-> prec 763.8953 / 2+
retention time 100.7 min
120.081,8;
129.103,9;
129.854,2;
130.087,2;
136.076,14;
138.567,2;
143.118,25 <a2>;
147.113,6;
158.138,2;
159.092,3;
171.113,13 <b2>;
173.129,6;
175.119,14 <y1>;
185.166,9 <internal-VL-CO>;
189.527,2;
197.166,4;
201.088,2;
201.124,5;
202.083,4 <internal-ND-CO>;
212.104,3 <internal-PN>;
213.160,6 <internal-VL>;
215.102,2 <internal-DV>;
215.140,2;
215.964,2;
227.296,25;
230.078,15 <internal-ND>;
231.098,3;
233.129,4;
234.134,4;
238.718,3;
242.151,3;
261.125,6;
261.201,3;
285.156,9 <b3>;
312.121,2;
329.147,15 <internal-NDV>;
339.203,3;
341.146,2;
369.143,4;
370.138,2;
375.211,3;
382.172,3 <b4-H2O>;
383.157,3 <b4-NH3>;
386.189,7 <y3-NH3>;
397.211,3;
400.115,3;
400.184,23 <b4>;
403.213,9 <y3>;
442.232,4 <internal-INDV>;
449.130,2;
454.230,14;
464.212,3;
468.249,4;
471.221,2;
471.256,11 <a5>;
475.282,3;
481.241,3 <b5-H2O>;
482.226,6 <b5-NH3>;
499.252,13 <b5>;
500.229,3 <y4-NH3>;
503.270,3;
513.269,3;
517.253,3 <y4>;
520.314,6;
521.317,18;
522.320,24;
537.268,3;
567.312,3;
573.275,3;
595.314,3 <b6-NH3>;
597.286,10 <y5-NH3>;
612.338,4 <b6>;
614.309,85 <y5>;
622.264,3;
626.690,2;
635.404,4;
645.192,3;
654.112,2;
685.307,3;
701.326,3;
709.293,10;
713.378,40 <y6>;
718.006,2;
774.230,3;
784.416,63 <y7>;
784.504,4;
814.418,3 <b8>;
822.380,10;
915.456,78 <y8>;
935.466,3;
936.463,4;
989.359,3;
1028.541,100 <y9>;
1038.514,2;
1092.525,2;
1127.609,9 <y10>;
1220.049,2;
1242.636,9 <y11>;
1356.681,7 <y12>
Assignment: GINDVLMAVPNPMR (secure)
Molecular formula: C65H111N19O19S2
Theoretical neutral mass: 1525.7745 Da
Error: +1.0 ppm
Share of listed intensity explained: 67%

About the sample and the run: The sample was sourced from Arabidopsis thaliana. enzyme=trypsin. Mass spectrometer Orbitrap Exploris 480, fragmentation HCD.